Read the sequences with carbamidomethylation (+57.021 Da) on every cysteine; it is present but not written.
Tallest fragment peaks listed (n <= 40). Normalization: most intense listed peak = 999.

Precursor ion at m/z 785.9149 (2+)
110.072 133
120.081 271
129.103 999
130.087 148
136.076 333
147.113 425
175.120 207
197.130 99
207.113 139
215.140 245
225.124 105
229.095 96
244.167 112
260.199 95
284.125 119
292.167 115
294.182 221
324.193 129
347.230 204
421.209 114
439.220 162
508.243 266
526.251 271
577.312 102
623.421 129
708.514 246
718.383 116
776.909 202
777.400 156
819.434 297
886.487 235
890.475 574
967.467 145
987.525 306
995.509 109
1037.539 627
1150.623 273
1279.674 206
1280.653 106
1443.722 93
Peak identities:
  120.08 imm(F)
  136.08 imm(Y)
  175.12 y1
  292.17 b2
  421.21 b3
  718.38 y6
  776.91 p-H2O^2
  777.40 p-NH3^2
  819.43 y7
  890.48 y8
  1037.54 y9
  1150.62 y10
  1279.67 y11
Possible sequences:
* KYELFATSLQQSR (prob. 99%)
Elemental formula: C70H111N19O22 | Monoisotopic mass: 1569.8151 Da | Intensity explained: 39% | Bond coverage: 7 of 12 | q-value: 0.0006 | Protein: Valosin-containing protein homolog (Tb10.70.1190, Q38B27) | Residues: 740-752 | Organism: Trypanosoma brucei | Observed mass: 1569.815 Da | Residues whose order the peaks leave open: K1-Y2, S8-S12

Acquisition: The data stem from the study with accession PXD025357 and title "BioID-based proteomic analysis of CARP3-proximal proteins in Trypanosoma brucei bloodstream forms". The biological source of the sample is Trypanosoma brucei. The sample: material: cells; time: bloodstream form. The proteins underwent trypsin digestion. The instrument in this experiment was Q Exactive. The peak lists were processed by MaxQuant, which moves fragments of known charge to their 1+ m/z.